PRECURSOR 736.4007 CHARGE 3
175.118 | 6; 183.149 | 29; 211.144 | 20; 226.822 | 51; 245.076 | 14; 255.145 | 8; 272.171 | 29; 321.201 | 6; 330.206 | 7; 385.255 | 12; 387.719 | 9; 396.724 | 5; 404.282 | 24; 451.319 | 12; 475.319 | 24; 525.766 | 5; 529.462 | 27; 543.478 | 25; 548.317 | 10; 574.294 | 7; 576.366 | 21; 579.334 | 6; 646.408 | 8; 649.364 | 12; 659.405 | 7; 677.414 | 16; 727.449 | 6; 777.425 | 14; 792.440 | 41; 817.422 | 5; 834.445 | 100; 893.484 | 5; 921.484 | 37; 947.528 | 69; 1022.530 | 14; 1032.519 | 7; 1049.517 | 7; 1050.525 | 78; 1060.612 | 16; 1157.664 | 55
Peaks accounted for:
175.118  y1
272.171  y2
385.255  y3
548.317  y4
649.364  y5
777.425  y6
834.445  y7
947.528  y8
1060.612  y9
1157.664  y10
579.334  y10^2+
404.282  b1
475.319  b2
576.366  b3
677.414  b4
792.440  b5
921.484  b6
1050.525  b7
255.145  y2-17
817.422  y7-17
659.405  b4-18
1032.519  b7-18
893.484  a6
1022.530  a7
183.149  int PI-28
211.144  int PI
245.076  int DE
ID: [TMTpro]-VATTDEEPILGQTYLPR
Confidence in the match: 0.99
Mods: a TMTpro tag on the N-terminus
Monoisotopic mass: 2206.1806 Da
Matched intensity: 79%
Bonds covered: 16 of 16
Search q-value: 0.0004
Measured neutral mass: 2206.180 Da

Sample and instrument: The peptides result from digestion with trypsin. Acquisition instrument: Orbitrap Fusion Lumos.